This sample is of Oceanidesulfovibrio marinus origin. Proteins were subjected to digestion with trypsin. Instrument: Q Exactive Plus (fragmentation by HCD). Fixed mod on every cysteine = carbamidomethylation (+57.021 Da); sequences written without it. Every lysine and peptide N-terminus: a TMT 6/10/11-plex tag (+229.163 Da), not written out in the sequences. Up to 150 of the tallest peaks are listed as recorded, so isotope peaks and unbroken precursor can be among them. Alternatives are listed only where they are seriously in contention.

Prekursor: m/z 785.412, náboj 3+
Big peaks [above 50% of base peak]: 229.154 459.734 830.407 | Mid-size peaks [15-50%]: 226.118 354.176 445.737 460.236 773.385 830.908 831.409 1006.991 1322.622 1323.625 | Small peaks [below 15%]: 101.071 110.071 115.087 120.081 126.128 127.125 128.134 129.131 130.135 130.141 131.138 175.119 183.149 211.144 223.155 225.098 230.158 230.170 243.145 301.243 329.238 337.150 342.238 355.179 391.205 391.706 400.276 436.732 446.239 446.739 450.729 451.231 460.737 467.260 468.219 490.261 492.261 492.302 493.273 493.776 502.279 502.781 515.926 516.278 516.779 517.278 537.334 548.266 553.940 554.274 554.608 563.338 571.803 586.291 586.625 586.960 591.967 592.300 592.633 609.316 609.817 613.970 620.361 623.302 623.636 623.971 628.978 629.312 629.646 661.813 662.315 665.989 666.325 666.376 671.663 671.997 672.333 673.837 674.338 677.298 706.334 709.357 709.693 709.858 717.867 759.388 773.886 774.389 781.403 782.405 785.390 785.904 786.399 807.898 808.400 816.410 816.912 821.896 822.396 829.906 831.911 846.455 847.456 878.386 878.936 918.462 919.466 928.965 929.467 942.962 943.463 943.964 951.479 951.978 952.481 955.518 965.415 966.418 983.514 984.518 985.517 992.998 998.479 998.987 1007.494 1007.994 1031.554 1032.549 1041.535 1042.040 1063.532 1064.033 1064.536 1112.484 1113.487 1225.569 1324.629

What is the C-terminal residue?
L/I, leucine or isoleucine.

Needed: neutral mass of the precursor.
The expression (m/z − 1.00728) × 3 evaluates to 2353.214 Da.

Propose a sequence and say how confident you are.
#1 VYAGPEHPHEAQNPQQLPL (confident, 99%)

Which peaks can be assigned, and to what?
229.15 = y2, 342.24 = y3, 329.24 = b1, 492.30 = b2, 563.34 = b3, 620.36 = b4, 846.46 = b6, 983.51 = b7, 492.26 = b7^2, 609.32 = b9^2, 673.84 = b10^2, 709.36 = b11^2, 773.39 = b12^2, 830.41 = b13^2, 878.94 = b14^2, 942.96 = b15^2, 1006.99 = b16^2, 1063.53 = b17^2, 211.14 = y2-H2O, 821.90 = b13-NH3^2, 998.48 = b16-NH3^2, 301.24 = a1, 955.52 = a7, 226.12 = internal AGP, 354.18 = internal PQQ, 467.26 = internal PQQL, 468.22 = internal QNPQ, 677.30 = internal PHEAQN, 101.07 = imm. Q, 110.07 = imm. H, 230.17 = intact tag, 126.13 = tag reporter, 127.13 = tag reporter, 128.13 = tag reporter, 129.13 = tag reporter, 130.14 = tag reporter, 130.14 = tag reporter, 131.14 = tag reporter, 230.16 = y2 13C, 355.18 = internal PQQ 13C, 609.82 = b9^2 13C, 674.34 = b10^2 13C, 709.86 = b11^2 13C, 773.89 = b12^2 13C, 774.39 = b12^2 13C2, 822.40 = b13-NH3^2 13C, 830.91 = b13^2 13C, 831.41 = b13^2 13C2, 831.91 = b13^2 13C3, 847.46 = b6 13C, 943.46 = b15^2 13C, 943.96 = b15^2 13C2, 984.52 = b7 13C, 985.52 = b7 13C2, 998.99 = b16-NH3^2 13C, 1007.49 = b16^2 13C, 1007.99 = b16^2 13C2, 1064.03 = b17^2 13C, 1064.54 = b17^2 13C2

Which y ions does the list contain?
y2 and y3.

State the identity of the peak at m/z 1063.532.
Peak at m/z 1063.532, assigned b17^2: the first 17 residues (VYAGPEHPHEAQNPQQL), charge 2+.

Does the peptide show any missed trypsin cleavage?
Zero missed sites.

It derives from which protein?
Large ribosomal subunit protein uL13 (rplM, A0A6P1ZMX9), residues 124 to 142.